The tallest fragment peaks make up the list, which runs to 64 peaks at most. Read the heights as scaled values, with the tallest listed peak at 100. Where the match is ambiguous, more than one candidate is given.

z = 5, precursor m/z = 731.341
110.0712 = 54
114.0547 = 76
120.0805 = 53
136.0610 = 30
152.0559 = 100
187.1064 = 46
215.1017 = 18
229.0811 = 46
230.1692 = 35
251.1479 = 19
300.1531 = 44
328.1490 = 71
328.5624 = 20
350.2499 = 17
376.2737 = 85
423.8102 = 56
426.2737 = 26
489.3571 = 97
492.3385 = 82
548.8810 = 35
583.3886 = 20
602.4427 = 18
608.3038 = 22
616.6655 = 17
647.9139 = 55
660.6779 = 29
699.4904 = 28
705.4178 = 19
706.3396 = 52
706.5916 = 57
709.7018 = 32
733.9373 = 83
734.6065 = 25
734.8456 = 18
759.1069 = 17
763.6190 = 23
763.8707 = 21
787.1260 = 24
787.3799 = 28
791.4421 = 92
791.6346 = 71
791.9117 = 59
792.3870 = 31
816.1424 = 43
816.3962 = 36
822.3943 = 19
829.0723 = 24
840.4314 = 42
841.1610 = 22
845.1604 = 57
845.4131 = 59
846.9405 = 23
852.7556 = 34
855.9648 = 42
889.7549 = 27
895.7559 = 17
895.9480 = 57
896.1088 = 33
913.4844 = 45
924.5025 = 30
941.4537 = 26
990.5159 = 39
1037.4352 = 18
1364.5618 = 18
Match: (ac)-ADVLDLHEAGGEDFAM(ox)DEDGDES(ph)IHK(tmt)LK(tmt) (0.90) / (ac)-ADVLDLH(ox)EAGGEDFAMDEDGDES(ph)IHK(tmt)LK(tmt) (0.05)
PTMs: acetylation on the N-terminus, oxidation on M16, phosphorylation on S23, a TMT 6/10/11-plex tag on K26 and a TMT 6/10/11-plex tag on K28; Explained intensity: 50%; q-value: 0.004; Protein match: RNA-binding protein 8A (RBM8A, Q9Y5S9); Residues: 2-29; Residues the ladder does not order: L4-E18, D19-S23
Explained peaks, assuming the first:
110.0712	immonium H
114.0547	b1
120.0805	immonium F
187.1064	internal-DV-CO
215.1017	internal-DV
229.0811	b2
230.1692	intact tag
251.1479	internal-LH
300.1531	a3
328.1490	b3
328.5624	y4 3+
376.2737	y1
423.8102	y3 2+
489.3571	y2
492.3385	y4 2+
548.8810	y5 2+
583.3886	y6-H3PO4 2+
647.9139	y7-H3PO4 2+
705.4178	y8-H3PO4 2+
733.9373	y9-H3PO4 2+
791.4421	y10-H3PO4 2+
840.4314	y10 2+
855.9648	y11-H3PO4 2+
895.9480	y11-H2O 2+
913.4844	y12-H3PO4 2+

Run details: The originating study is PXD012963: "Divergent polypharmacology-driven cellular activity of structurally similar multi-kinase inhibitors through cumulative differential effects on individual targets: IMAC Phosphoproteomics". Species sampled: Homo sapiens. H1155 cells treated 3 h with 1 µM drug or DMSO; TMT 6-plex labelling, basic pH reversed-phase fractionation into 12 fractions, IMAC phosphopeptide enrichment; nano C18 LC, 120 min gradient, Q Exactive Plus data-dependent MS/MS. Recorded for this sample: strain: NCI-H1155; material: cells; health: lung cancer cell line; dose: 1 µM; time: 3 h; extract: IMAC phosphopeptide enrichment; tmt channels: DMSO vehicle, foretinib, cabozantinib (duplicates each). Peptides were produced with trypsin as the protease.